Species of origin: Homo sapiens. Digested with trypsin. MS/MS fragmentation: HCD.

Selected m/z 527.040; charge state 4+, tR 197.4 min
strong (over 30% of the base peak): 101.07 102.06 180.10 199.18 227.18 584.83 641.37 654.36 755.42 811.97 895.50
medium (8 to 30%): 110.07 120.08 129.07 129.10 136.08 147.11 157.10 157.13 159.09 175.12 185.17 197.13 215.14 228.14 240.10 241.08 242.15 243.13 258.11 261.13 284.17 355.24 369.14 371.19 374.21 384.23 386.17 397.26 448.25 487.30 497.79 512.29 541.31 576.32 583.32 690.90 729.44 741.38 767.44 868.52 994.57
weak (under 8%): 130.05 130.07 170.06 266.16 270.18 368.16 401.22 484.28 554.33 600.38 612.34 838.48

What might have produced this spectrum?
{"LIQEQEQELVGALAADLHK": 0.99}

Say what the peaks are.
147.11 = y1 | 284.17 = y2 | 397.26 = y3 | 512.29 = y4 | 583.32 = y5 | 654.36 = y6 | 767.44 = y7 | 384.23 = y7++ | 838.48 = y8 | 895.50 = y9 | 448.25 = y9++ | 994.57 = y10 | 497.79 = y10++ | 554.33 = y11++ | 227.18 = b2 | 355.24 = b3 | 484.28 = b4 | 612.34 = b5 | 741.38 = b6 | 129.10 = y1-H2O | 266.16 = y2-H2O | 199.18 = a2 | 228.14 = internal-VGA | 242.15 = internal-GAL | 258.11 = internal-AAD | 270.18 = internal-LVG | 368.16 = internal-QEQ-H2O | 371.19 = internal-IQE | 386.17 = internal-QEQ | 101.07 = immonium Q | 102.06 = immonium E | 110.07 = immonium H

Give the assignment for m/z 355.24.
m/z 355.24 = b3; the first 3 residues (LIQ), charge 1+.